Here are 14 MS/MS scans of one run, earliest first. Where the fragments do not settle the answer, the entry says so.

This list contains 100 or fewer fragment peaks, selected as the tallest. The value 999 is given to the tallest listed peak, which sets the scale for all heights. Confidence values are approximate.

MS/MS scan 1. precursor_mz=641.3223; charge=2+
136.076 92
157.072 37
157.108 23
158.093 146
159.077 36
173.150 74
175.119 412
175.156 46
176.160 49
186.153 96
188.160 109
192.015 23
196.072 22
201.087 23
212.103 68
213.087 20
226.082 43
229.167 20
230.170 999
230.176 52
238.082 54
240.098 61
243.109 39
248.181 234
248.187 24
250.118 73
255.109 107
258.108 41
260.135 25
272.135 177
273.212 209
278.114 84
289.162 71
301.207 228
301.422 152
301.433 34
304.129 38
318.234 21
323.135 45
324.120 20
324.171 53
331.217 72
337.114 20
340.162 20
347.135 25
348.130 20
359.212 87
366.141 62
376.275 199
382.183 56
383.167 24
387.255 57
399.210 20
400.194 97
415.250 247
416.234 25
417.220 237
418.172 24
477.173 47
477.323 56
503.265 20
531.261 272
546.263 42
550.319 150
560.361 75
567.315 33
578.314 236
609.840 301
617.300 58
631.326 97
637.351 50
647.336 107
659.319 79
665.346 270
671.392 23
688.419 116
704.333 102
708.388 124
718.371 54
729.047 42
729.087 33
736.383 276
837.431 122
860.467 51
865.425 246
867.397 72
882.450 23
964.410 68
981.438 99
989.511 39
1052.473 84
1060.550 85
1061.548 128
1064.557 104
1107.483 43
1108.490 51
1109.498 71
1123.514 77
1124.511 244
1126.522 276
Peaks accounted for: 175.119 y(1) +R, 289.162 y(2) +N, 417.220 y(3) +Q, 546.263 y(4) +E, 617.300 y(5) +A, 704.333 y(6) +S, 867.397 y(7) +Y, 981.438 y(8) +N, 301.207 b(1) +(tmt)-A, 415.250 b(2) +N, 578.314 b(3) +Y, 665.346 b(4) +S, 736.383 b(5) +A, 865.425 b(6) +E, 157.108 y(1)-H2O, 158.093 y(1)-NH3, 272.135 y(2)-NH3, 399.210 y(3)-H2O, 400.194 y(3)-NH3, 964.410 y(8)-NH3, 647.336 b(4)-H2O, 718.371 b(5)-H2O, 273.212 a(1), 387.255 a(2), 550.319 a(3), 637.351 a(4), 708.388 a(5), 837.431 a(6), 136.076 Imm-Y, 230.170 whole tag
Ranked matches:
1. (tmt)-ANYSAEQNR (secure, 99%)
Mods: a TMT 6/10/11-plex tag on the N-terminus | Observed mass: 1280.630 Da

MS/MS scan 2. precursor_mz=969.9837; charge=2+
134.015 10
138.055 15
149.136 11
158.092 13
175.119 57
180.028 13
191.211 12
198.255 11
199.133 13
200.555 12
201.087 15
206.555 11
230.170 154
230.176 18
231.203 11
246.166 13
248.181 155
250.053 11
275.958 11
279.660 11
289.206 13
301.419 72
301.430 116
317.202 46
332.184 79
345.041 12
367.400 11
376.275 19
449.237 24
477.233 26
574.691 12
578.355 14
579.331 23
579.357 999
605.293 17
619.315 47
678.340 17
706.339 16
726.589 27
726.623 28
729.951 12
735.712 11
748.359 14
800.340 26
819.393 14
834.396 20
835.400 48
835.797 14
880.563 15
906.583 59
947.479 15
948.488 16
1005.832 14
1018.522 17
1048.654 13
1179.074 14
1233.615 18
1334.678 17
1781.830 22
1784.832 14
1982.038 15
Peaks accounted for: 175.119 y(1) +R, 619.315 y(6), 748.359 y(7) +E, 819.393 y(8) +A, 317.202 b(1) +(tmt)-S, 477.233 b(2) +C(cam), 605.293 b(3) +Q, 706.339 b(4) +T, 834.396 b(6) +AG, 947.479 b(7) +I, 1018.522 b(8) +A, 158.092 y(1)-NH3, 289.206 a(1), 449.237 a(2), 678.340 a(4), 230.170 whole tag, 835.400 b(6) isotope, 948.488 b(7) isotope
Ranked matches:
1. (tmt)-SC(cam)QTAGIATAESSAQAR with an M+1 precursor (probable, 90%)
Mods: a TMT 6/10/11-plex tag on the N-terminus and carbamidomethylation on C2 | Observed mass: 1937.953 Da (M+1 peak)

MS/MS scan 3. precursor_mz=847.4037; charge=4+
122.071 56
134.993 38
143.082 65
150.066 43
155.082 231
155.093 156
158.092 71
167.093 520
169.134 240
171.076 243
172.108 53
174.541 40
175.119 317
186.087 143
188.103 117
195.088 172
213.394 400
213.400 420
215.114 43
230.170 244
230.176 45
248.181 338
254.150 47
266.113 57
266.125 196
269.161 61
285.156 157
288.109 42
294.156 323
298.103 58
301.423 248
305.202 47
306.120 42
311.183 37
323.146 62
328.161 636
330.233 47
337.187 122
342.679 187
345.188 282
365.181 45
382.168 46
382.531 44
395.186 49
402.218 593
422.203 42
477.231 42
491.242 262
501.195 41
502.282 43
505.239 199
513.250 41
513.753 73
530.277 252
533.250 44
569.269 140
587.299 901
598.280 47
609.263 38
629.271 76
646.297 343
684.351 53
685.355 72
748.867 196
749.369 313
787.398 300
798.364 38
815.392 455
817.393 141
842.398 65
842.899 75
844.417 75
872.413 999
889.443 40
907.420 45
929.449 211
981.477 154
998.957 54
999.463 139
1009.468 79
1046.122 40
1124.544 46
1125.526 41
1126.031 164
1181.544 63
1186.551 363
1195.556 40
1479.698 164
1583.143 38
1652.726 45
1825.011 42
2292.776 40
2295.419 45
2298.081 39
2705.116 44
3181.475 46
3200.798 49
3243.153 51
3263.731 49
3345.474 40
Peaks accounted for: 175.119 y(1) +R, 345.188 y(3) +P(ox)G, 533.250 y(5) +GM, 646.297 y(6) +P(ox), 929.449 y(9) +P(ox)GL, 1186.551 y(12) +P(ox)GS, 748.867 y(15)²⁺ +PGR, 998.957 y(20)²⁺, 1125.526 y(23)²⁺ +GPV, 402.218 b(2) +(tmt)-GD, 530.277 b(3) +Q, 587.299 b(4) +G, 684.351 b(5) +P, 815.392 b(6) +M, 872.413 b(7) +G, 1009.468 b(8) +H, 505.239 b(8)²⁺, 569.269 b(9)²⁺ +Q, 158.092 y(1)-NH3, 215.114 y(2)-NH3, 328.161 y(3)-NH3, 629.271 y(6)-NH3, 999.463 y(10)-NH3, 1479.698 y(15)-NH3, 513.250 b(3)-NH3, 798.364 b(6)-NH3, 502.282 a(3), 787.398 a(6), 844.417 a(7), 981.477 a(8), 842.899 precursor-H2O⁴⁺, 143.082 internal P(ox)G-CO, 155.082 internal GP, 167.093 internal GH-CO, 171.076 internal P(ox)G, 186.087 internal QG, 195.088 internal GH, 254.150 internal GPV, 266.125 internal HQ, 285.156 internal VGQ, 311.183 internal PGR, 323.146 internal GHQ, 230.170 whole tag, 749.369 y(15)²⁺ isotope
Ranked matches:
1. (tmt)-GDQGPMGHQGPVGQEGEPGRP(ox)GSP(ox)GLP(ox)GMP(ox)GR (favoured, 70%)
Observed mass: 3385.586 Da

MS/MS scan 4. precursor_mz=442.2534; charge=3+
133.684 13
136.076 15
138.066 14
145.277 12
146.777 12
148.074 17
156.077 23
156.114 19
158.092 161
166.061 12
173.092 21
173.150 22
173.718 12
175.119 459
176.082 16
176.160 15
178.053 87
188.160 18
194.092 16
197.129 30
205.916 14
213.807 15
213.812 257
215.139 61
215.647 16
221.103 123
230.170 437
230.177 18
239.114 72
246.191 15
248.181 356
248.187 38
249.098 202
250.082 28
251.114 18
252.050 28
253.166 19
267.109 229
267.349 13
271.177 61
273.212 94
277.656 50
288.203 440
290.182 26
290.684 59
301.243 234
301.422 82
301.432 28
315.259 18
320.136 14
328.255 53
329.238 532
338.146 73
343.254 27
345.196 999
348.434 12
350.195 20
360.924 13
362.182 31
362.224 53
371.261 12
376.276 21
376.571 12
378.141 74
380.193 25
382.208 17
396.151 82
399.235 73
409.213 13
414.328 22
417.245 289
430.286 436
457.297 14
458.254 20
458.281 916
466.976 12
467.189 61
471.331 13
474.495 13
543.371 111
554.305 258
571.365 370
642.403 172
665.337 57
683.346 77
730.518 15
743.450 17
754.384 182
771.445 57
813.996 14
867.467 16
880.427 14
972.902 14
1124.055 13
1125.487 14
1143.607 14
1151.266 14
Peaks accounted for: 175.119 y(1) +R, 288.203 y(2) +I, 417.245 y(3) +E, 554.305 y(4) +H, 277.656 y(4)²⁺, 683.346 y(5) +E, 754.384 y(6) +A, 867.467 y(7) +I, 345.196 b(1) +(tmt)-N(deam), 458.281 b(2) +I, 571.365 b(3) +I, 642.403 b(4) +A, 771.445 b(5) +E, 158.092 y(1)-NH3, 271.177 y(2)-NH3, 399.235 y(3)-H2O, 665.337 y(5)-H2O, 430.286 a(2), 543.371 a(3), 743.450 a(5), 239.114 internal EH-CO, 249.098 internal EH-H2O, 267.109 internal EH, 320.136 internal AEH-H2O, 338.146 internal AEH, 362.182 internal HEI-H2O, 378.141 internal EHE-H2O, 380.193 internal HEI, 396.151 internal EHE, 467.189 internal AEHE, 230.170 whole tag
Ranked matches:
1. (tmt)-N(deam)IIAEHEIR (secure, 99%)
Mods: a TMT 6/10/11-plex tag on the N-terminus and deamidation on N1 | Observed mass: 1323.738 Da

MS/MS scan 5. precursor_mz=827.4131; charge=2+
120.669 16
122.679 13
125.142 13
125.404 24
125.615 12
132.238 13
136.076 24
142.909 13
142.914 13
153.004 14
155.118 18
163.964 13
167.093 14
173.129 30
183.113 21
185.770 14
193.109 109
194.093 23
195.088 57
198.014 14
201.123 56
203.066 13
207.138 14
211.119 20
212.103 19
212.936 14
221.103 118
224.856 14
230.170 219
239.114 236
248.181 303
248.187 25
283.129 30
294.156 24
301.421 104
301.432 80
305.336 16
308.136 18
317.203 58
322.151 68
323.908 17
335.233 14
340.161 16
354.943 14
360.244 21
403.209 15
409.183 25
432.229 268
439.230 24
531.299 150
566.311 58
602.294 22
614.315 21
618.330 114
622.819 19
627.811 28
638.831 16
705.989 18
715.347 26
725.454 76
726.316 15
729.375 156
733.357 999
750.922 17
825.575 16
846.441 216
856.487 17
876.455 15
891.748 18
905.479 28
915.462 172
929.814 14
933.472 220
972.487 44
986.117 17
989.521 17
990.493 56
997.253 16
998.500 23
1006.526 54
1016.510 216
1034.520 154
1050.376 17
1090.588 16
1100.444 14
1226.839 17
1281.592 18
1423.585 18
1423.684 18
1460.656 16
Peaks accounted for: 283.129 y(2) +TY, 317.203 b(1) +(tmt)-S, 432.229 b(2) +D, 531.299 b(3) +V, 618.330 b(4) +S, 733.357 b(5) +D, 846.441 b(6) +I, 933.472 b(7) +S, 1034.520 b(8) +T, 602.294 y(5)-H2O, 715.347 b(5)-H2O, 915.462 b(7)-H2O, 1016.510 b(8)-H2O, 627.811 b(10)-H2O²⁺, 905.479 a(7), 1006.526 a(8), 173.129 internal IS-CO, 183.113 internal IS-H2O, 201.123 internal IS, 203.066 internal SD, 211.119 internal TH-CO, 221.103 internal TH-H2O, 239.114 internal TH, 322.151 internal THT-H2O, 340.161 internal THT, 439.230 internal ISTH, 136.076 Imm-Y, 230.170 whole tag
Ranked matches:
1. (tmt)-SDVSDISTHTVTY (secure, 99%)
Mods: a TMT 6/10/11-plex tag on the N-terminus | Observed mass: 1652.812 Da

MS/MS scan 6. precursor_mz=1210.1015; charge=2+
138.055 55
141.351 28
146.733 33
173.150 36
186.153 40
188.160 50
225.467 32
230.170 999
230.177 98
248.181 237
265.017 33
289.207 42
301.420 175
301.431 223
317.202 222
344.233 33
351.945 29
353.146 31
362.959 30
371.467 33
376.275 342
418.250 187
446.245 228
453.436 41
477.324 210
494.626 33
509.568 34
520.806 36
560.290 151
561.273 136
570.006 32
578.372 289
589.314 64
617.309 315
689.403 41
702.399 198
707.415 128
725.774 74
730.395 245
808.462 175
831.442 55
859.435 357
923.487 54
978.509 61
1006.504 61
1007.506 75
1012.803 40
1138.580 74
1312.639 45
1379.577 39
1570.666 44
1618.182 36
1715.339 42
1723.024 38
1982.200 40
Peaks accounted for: 376.275 y(1) +K(tmt), 477.324 y(2) +T, 578.372 y(3) +T, 707.415 y(4) +E, 808.462 y(5) +T, 923.487 y(6) +N(deam), 1138.580 y(9) +GSA, 1312.639 y(11) +SS, 317.202 b(1) +(tmt)-S, 446.245 b(2) +E, 560.290 b(3) +N, 617.309 b(4) +G, 730.395 b(5) +L, 859.435 b(6) +E, 1006.504 b(7) +F, 689.403 y(4)-H2O, 289.207 a(1), 418.250 a(2), 589.314 a(4), 702.399 a(5), 831.442 a(6), 978.509 a(7), 230.170 whole tag, 1007.506 b(7) isotope
Ranked matches:
1. (tmt)-SENGLEFTSSGSAN(deam)TETTK(tmt) (secure, 99%)
Mods: a TMT 6/10/11-plex tag on the N-terminus, deamidation on N14 and a TMT 6/10/11-plex tag on K19 | Observed mass: 2418.188 Da

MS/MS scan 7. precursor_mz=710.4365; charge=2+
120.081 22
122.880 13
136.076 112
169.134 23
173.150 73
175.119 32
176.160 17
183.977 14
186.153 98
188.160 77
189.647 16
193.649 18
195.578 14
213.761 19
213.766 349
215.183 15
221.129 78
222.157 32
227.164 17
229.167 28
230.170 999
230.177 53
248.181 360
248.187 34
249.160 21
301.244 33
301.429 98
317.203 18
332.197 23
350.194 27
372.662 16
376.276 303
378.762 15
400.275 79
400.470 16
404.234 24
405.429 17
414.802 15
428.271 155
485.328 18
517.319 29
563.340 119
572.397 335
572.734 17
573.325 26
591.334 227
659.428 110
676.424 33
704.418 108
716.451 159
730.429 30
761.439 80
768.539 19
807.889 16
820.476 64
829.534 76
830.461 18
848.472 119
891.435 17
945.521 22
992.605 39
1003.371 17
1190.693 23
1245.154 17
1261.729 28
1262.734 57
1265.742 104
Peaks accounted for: 376.276 y(1) +K(tmt), 572.397 y(3) +PV, 659.428 y(4) +S, 716.451 y(5) +G, 829.534 y(6) +L, 992.605 y(7) +Y, 428.271 b(2) +(tmt)-PT, 591.334 b(3) +Y, 704.418 b(4) +L, 761.439 b(5) +G, 848.472 b(6) +S, 945.521 b(7) +P, 573.325 b(3)-H2O, 830.461 b(6)-H2O, 400.275 a(2), 563.340 a(3), 676.424 a(4), 820.476 a(6), 136.076 Imm-Y, 230.170 whole tag
Ranked matches:
1. (tmt)-PTYLGSPVK(tmt) (secure, 99%)
Mods: a TMT 6/10/11-plex tag on the N-terminus and a TMT 6/10/11-plex tag on K9 | Observed mass: 1418.858 Da

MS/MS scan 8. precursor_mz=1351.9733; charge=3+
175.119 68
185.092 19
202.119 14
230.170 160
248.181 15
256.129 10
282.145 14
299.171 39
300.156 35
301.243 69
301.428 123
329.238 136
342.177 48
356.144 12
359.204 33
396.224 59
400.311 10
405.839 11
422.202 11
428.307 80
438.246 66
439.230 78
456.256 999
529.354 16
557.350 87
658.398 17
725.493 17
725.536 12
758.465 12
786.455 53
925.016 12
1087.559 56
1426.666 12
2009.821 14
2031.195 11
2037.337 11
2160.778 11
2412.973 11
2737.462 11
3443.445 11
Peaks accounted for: 175.119 y(1) +R, 359.204 y(3) +PS, 456.256 y(4) +P, 329.238 b(1) +(tmt)-V, 428.307 b(2) +V, 557.350 b(3) +E, 658.398 b(4) +T, 786.455 b(5) +Q, 1087.559 b(7) +WD, 342.177 y(3)-NH3, 438.246 y(4)-H2O, 439.230 y(4)-NH3, 301.243 a(1), 400.311 a(2), 529.354 a(3), 758.465 a(5), 185.092 internal SP, 256.129 internal ASP, 282.145 internal PPS, 356.144 internal PEE, 230.170 whole tag
Ranked matches:
1. (tmt)-VVETQWDVSSAASPESPEEC(cam)ARPEEPASPEDPPSR with an M+2 precursor (probable, 90%)
Mods: a TMT 6/10/11-plex tag on the N-terminus and carbamidomethylation on C20 | Observed mass: 4052.898 Da (M+2 peak)

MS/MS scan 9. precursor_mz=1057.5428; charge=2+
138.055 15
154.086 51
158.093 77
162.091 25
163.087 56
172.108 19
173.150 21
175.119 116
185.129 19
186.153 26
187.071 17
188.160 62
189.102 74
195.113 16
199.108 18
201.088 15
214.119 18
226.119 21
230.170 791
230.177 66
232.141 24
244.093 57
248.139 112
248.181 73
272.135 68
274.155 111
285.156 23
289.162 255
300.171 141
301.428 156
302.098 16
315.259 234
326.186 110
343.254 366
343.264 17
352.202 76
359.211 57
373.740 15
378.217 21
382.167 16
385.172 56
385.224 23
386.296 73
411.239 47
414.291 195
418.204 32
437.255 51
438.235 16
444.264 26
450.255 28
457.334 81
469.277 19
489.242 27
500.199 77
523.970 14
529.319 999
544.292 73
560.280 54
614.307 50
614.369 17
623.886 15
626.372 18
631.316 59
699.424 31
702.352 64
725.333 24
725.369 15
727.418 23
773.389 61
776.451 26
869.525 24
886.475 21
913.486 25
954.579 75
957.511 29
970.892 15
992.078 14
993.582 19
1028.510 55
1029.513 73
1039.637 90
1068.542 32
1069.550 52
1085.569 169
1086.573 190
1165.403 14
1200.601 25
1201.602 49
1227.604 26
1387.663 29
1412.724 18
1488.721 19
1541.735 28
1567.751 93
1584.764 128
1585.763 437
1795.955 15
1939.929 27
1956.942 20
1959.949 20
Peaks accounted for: 175.119 y(1) +R, 232.141 y(2) +G, 289.162 y(3) +G, 418.204 y(4) +E, 489.242 y(5) +A, 560.280 y(6) +A, 631.316 y(7) +A, 702.352 y(8) +A, 773.389 y(9) +A, 886.475 y(10) +L, 957.511 y(11) +A, 1085.569 y(12) +Q, 1200.601 y(13) +D, 1584.764 y(17), 343.254 b(1) +(tmt)-L, 414.291 b(2) +A, 529.319 b(3) +D, 626.372 b(4) +P, 727.418 b(5) +T, 913.486 b(7) +GE, 1028.510 b(8) +D, 1227.604 b(10) +QA, 158.093 y(1)-NH3, 272.135 y(3)-NH3, 1068.542 y(12)-NH3, 315.259 a(1), 386.296 a(2), 699.424 a(5), 185.129 internal AL, 187.071 internal AD, 199.108 internal PT, 201.088 internal AE, 214.119 internal AAA, 244.093 internal DQ, 285.156 internal AAAA, 302.098 internal GED, 385.172 internal ADPT, 500.199 internal PTGED, 230.170 whole tag, 1029.513 b(8) isotope, 1069.550 y(12)-NH3 isotope, 1086.573 y(12) isotope, 1201.602 y(13) isotope, 1585.763 y(17) isotope
Ranked matches:
1. (tmt)-LADPTGEDQALAAAAAEGGR with an M+1 precursor (secure, 99%)
Mods: a TMT 6/10/11-plex tag on the N-terminus | Observed mass: 2113.071 Da (M+1 peak)

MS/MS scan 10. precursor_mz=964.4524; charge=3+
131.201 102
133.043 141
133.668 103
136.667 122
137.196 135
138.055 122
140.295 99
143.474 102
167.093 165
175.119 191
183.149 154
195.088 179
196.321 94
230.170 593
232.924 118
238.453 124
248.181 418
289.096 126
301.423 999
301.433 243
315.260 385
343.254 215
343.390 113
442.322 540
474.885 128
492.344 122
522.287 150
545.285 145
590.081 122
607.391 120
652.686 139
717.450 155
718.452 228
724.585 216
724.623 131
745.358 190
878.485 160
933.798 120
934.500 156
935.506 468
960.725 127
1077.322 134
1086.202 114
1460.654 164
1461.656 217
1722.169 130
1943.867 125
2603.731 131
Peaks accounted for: 175.119 y(1) +R, 545.285 y(4) +PIC(cam), 1460.654 y(13), 343.254 b(1) +(tmt)-L, 442.322 b(2) +V, 717.450 b(4) +FQ, 934.500 b(6) +C(cam)G, 315.260 a(1), 289.096 internal GAC(cam), 133.043 Imm-C(cam), 230.170 whole tag, 718.452 b(4) isotope, 935.506 b(6) isotope, 1461.656 y(13) isotope
Ranked matches:
1. (tmt)-LVFQC(cam)GHGAC(cam)APC(cam)GAALN(deam)AC(cam)PIC(cam)R with an M+1 precursor (uncertain, 55%)
2. (tmt)-LVFQC(cam)GHGAC(cam)APC(cam)GAALNAC(cam)PIC(cam)R with an M+2 precursor (outside chance, 30%)
Observed mass: 2890.335 Da (M+1 peak)

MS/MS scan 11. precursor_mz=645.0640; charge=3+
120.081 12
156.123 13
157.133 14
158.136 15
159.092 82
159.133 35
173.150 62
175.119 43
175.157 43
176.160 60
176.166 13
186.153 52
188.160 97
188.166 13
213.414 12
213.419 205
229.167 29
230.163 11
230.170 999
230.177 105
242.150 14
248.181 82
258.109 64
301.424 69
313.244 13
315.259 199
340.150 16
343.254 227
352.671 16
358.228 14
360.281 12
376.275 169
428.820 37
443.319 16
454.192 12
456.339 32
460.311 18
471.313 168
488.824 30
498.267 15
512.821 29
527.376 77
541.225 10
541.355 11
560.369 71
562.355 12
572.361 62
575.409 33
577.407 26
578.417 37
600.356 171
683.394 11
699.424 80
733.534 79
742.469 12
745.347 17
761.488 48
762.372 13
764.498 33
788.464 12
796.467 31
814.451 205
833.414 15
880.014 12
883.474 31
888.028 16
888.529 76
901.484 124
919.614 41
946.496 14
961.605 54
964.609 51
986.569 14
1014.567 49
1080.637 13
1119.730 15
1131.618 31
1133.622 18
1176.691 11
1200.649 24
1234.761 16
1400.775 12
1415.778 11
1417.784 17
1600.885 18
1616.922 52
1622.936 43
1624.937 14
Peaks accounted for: -
Ranked matches: no peptide assigned
Observed mass: 1932.170 Da

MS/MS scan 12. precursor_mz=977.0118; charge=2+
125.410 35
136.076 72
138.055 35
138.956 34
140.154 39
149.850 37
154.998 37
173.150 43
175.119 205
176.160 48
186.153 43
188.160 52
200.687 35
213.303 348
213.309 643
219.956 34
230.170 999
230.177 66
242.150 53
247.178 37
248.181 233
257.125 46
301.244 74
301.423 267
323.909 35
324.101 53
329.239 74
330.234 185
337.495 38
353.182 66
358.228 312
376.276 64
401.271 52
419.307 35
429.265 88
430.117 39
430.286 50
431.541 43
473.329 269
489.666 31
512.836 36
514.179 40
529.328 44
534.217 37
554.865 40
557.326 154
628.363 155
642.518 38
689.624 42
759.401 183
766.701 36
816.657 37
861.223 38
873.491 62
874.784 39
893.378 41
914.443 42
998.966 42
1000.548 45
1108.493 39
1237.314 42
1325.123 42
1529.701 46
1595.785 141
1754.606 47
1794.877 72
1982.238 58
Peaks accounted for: 175.119 y(1) +R, 358.228 b(1) +(tmt)-Q, 429.265 b(2) +A, 557.326 b(3) +Q, 628.363 b(4) +A, 759.401 b(5) +M, 1000.548 b(7) +IQ, 330.234 a(1), 401.271 a(2), 529.328 a(3), 136.076 Imm-Y, 230.170 whole tag
Ranked matches:
1. (tmt)-QAQAMIQQLAAYC(cam)AR with an M+1 precursor (secure, 98%)
Mods: a TMT 6/10/11-plex tag on the N-terminus and carbamidomethylation on C13 | Observed mass: 1952.009 Da (M+1 peak)

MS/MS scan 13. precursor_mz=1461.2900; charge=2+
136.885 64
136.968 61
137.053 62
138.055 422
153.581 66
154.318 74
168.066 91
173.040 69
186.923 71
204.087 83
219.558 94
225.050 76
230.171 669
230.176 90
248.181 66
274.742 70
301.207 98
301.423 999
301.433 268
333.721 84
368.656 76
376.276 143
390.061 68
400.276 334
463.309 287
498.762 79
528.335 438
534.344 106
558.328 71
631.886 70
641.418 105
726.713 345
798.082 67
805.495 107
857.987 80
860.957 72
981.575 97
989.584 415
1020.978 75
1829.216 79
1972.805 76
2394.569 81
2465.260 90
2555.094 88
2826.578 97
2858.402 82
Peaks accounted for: 376.276 y(1) +K(tmt), 463.309 y(2) +S, 534.344 y(3) +A, 805.495 y(6) +ALS, 989.584 y(8) +PS, 301.207 b(1) +(tmt)-A, 400.276 b(2) +V, 528.335 b(3) +Q, 641.418 b(4) +L, 230.171 whole tag
Ranked matches:
1. (tmt)-AVQLMQQM(ox)ANSNGSILPSALSASK(tmt) with an M+1 precursor (uncertain, 55%)
2. (tmt)-AVQLM(ox)QQMANSNGSILPSALSASK(tmt) with an M+1 precursor (outside chance, 30%)
Observed mass: 2920.565 Da (M+1 peak)

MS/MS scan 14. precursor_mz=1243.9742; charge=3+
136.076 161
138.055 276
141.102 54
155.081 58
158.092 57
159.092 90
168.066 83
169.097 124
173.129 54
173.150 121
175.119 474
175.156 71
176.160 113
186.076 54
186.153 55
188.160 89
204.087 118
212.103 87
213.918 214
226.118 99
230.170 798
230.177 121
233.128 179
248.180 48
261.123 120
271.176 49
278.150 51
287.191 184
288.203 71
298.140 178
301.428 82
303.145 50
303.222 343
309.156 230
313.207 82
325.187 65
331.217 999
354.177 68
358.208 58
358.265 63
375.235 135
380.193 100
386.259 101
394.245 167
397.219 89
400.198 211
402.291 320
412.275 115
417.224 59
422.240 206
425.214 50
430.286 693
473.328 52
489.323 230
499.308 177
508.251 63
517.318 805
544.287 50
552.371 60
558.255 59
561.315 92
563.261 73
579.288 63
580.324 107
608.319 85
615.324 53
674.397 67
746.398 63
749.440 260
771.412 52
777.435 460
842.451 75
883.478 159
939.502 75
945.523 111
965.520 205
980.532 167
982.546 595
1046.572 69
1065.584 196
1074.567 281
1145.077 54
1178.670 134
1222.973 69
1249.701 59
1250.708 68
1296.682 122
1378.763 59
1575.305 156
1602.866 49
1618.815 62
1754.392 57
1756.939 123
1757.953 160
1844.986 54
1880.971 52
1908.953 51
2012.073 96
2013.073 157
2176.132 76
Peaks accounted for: 175.119 y(1) +R, 288.203 y(2) +L, 375.235 y(3) +S, 561.315 y(4) +W, 674.397 y(5) +L, 982.546 y(8) +PPN, 331.217 b(1) +(tmt)-T, 430.286 b(2) +V, 517.318 b(3) +S, 777.435 b(5) +PY, 945.523 b(7) +PA, 1074.567 b(8) +E, 1908.953 b(15), 158.092 y(1)-NH3, 271.176 y(2)-NH3, 358.208 y(3)-NH3, 544.287 y(4)-NH3, 771.412 y(6)-NH3, 965.520 y(8)-NH3, 412.275 b(2)-H2O, 499.308 b(3)-H2O, 303.222 a(1), 402.291 a(2), 489.323 a(3), 749.440 a(5), 1046.572 a(8), 1880.971 a(15), 141.102 internal PA-CO, 155.081 internal GP, 169.097 internal PA, 212.103 internal PN, 226.118 internal PQ, 233.128 internal PY-CO, 261.123 internal PY, 298.140 internal PAE, 309.156 internal PPN, 325.187 internal PNL, 354.177 internal PQQ, 417.224 internal PYR, 422.240 internal PPNL, 425.214 internal PQQA, 558.255 internal PYPAE, 608.319 internal PPNLW, 136.076 Imm-Y, 159.092 Imm-W, 230.170 whole tag
Ranked matches:
1. (tmt)-TVSPYPAEPYRYPASP(ox)GPQQALMPPNLWSLR with an M+1 precursor (uncertain, 40%)
2. (tmt)-TVSPYPAEPYRYPASPGPQQALM(ox)PPNLWSLR with an M+1 precursor (outside chance, 20%)
3. (tmt)-TVSPYPAEPYRYPASPGPQ(deam)QALM(ox)PPNLWSLR (outside chance, 20%)
Observed mass: 3728.901 Da (M+1 peak)

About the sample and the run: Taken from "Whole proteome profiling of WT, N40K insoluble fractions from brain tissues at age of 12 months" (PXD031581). Sample organism: Mus musculus. Experimental condition: run type: fraction series; material: hippocampus; time: 12 months of age; extract: RIPA-insoluble fraction (8 M urea, 2% SDS); tmt mix: wild type and N40K transgenic; fraction: 25. The digestion used trypsin. How were the spectra acquired? On Q Exactive HF, using HCD.